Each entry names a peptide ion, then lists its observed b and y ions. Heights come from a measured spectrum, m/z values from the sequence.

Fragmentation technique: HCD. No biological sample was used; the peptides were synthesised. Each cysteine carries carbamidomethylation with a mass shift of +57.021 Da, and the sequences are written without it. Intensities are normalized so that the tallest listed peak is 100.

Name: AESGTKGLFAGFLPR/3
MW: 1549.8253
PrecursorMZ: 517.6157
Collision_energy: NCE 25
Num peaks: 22
175.119 3 y1
201.087 23 b2
266.666 3 y4++
272.172 9 y2
288.119 2 b3
295.176 2 y5++
330.695 5 y6++
385.256 14 y3
404.229 2 y7++
532.324 11 y4
553.329 3 y10++
589.346 40 y5
632.364 8 y12++
660.383 18 y6
675.880 100 y13++
740.401 5 y14++
744.389 11 b8
807.451 5 y7
891.457 9 b9
962.494 3 b10
977.557 5 y9
1019.516 3 b11

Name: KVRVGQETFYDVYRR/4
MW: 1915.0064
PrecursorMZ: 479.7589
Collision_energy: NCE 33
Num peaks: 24
175.119 21 y1
247.645 2 y3++
270.684 4 b5++
297.180 85 y4++
331.220 1 y2
334.714 1 b6++
354.693 6 y5++
384.272 1 b3
399.235 2 b7++
436.225 20 y6++
449.759 2 b8++
494.283 3 y3
509.759 26 y7++
560.283 30 y8++
563.622 19 y13+++
593.352 2 y4
596.644 100 y14+++
624.804 13 y9++
662.338 2 b11++
668.420 1 b6
688.833 1 y10++
708.379 1 y5
717.344 3 y11++
766.878 3 y12++

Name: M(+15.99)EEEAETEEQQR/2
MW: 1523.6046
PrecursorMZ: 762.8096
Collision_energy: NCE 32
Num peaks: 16
175.119 12 y1
277.085 57 b2
303.178 11 y2
406.128 55 b3
431.236 20 y3
535.170 23 b4
560.279 28 y4
606.208 11 b5
689.321 31 y5
735.250 4 b6
790.369 82 y6
919.412 73 y7
990.449 100 y8
1119.491 70 y9
1248.534 60 y10
1377.576 11 y11

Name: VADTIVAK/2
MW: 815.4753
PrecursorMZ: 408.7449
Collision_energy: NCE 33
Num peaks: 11
147.113 35 y1
171.113 51 b2
218.150 76 y2
286.140 11 b3
317.218 88 y3
387.187 12 b4
430.302 18 y4
500.271 24 b5
531.350 36 y5
646.377 82 y6
717.414 100 y7

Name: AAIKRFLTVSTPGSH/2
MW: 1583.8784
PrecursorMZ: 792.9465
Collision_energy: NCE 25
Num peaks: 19
156.077 47 y1
243.109 9 y2
397.183 100 y4
498.231 11 y5
540.362 3 b5
585.263 21 y6
594.859 3 b11++
671.896 3 b13++
684.331 6 y7
715.412 16 b14++
785.379 9 y8
800.514 11 b7
901.562 4 b8
1000.630 25 b9
1045.531 4 y10
1087.662 8 b10
1188.710 55 b11
1342.784 8 b13
1429.816 20 b14

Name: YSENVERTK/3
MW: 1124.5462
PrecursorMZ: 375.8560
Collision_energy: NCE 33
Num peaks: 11
147.113 8 y1
248.160 8 y2
316.690 7 y5++
373.711 15 y6++
404.262 27 y3
438.233 7 y7++
481.749 14 y8++
533.304 100 y4
632.373 44 y5
746.416 90 y6
875.458 7 y7

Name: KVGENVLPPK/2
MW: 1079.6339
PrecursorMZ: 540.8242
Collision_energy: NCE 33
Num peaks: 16
147.113 13 y1
228.171 4 b2
244.166 33 y2
314.177 1 b6++
341.218 100 y3
370.719 1 b7++
414.235 1 b4
454.302 4 y4
528.278 3 b5
627.346 19 b6
667.414 3 y6
740.430 36 b7
796.456 2 y7
837.483 3 b8
853.478 24 y8
952.546 15 y9

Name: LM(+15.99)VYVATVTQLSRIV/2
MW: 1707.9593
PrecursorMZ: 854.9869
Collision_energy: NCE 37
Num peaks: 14
261.127 100 b2
360.195 48 b3
387.271 8 y3
474.303 8 y4
523.258 7 b4
587.388 6 y5
715.446 8 y6
816.494 33 y7
915.562 15 y8
1016.610 33 y9
1087.647 76 y10
1186.715 43 y11
1349.779 38 y12
1448.847 29 y13

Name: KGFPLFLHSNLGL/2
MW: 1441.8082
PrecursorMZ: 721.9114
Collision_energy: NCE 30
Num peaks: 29
132.102 3 y1
186.124 8 b2
189.123 7 y2
302.207 8 y3
333.192 46 b3
402.244 1 b7++
416.250 2 y4
430.245 3 b4
470.774 17 b8++
503.282 5 y5
514.290 17 b9++
543.329 12 b5
555.819 4 y10++
571.311 100 b10++
627.853 65 b11++
629.353 4 y11++
640.341 27 y6
656.364 45 b12++
690.397 14 b6
753.425 14 y7
803.481 22 b7
900.494 9 y8
940.540 20 b8
1013.578 6 y9
1027.572 7 b9
1110.631 33 y10
1141.615 5 b10
1257.699 3 y11
1314.720 7 y12

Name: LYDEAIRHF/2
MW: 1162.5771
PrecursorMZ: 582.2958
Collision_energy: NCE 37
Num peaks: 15
166.086 15 y1
277.155 9 b2
303.145 19 y2
386.709 4 y6++
392.182 8 b3
444.222 4 y7++
459.246 15 y3
521.224 1 b4
525.754 6 y8++
572.330 17 y4
643.367 33 y5
772.410 42 y6
861.446 5 b7
887.437 100 y7
1050.500 34 y8

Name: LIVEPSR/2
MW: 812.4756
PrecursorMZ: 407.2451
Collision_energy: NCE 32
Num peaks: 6
175.119 8 y1
227.175 13 b2
359.204 46 y3
488.246 18 y4
587.315 100 y5
700.399 11 y6